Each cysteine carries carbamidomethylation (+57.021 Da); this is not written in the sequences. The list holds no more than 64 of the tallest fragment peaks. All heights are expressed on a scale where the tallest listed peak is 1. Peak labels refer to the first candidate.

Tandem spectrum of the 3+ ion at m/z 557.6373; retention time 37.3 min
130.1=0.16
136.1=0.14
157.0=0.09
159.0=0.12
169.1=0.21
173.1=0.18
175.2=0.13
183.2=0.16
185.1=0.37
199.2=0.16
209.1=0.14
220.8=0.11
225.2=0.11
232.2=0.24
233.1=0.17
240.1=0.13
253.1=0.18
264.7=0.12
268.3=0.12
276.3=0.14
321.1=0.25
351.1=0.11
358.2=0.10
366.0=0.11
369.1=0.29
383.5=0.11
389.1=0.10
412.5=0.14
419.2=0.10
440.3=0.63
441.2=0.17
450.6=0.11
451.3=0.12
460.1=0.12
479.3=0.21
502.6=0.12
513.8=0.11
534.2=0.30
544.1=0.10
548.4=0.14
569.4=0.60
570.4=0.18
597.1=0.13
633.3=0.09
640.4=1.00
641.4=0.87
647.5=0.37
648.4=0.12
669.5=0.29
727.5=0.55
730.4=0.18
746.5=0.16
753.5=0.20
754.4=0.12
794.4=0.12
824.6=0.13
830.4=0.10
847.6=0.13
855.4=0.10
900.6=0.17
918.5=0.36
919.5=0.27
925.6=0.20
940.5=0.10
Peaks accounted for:
y1 175.2
y3^2+ 185.1
a2 199.2
y4^2+ 220.8
y2 232.2
y3 369.1
y4 440.3
y4 iso1 441.2
b9^2+ 460.1
b4 479.3
y11^2+ 548.4
y5 569.4
y5 iso1 570.4
y12^2+ 597.1
y6 640.4
b6 647.5
b6 iso1 648.4
b7 746.5
y7 753.5
y7 iso1 754.4
b8 847.6
b9-H2O 900.6
b9 918.5
b9 iso1 919.5
y9 925.6
Sequence: LLDHPAVTAIAEAHGR
Posterior probability: 99%
Runners-up: -
Chemical formula: C73H119N23O22
Calculated mass: 1669.8900 Da
Intensity explained: 50%
Cleavages seen: 12 of 15
Protein: Aldo-keto reductase MSMEG_2407/MSMEI_2346 (MSMEG_2407, A0QV09)
Location: 203-218
Species: Mycolicibacterium smegmatis
Precursor neutral mass: 1669.890 Da

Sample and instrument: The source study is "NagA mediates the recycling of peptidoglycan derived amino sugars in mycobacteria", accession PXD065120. The sample under study is from Mycolicibacterium smegmatis. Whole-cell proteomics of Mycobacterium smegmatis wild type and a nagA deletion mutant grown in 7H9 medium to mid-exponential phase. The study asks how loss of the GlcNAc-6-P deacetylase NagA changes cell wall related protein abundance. The sample: material: whole cells; medium: Middlebrook 7H9; time: mid-exponential phase (OD600 0.8); genotype: wild type. The peptides result from digestion with trypsin. Mass spectrometer used: Orbitrap Fusion. Fragment masses are of low resolution, good to about 0.5 m/z.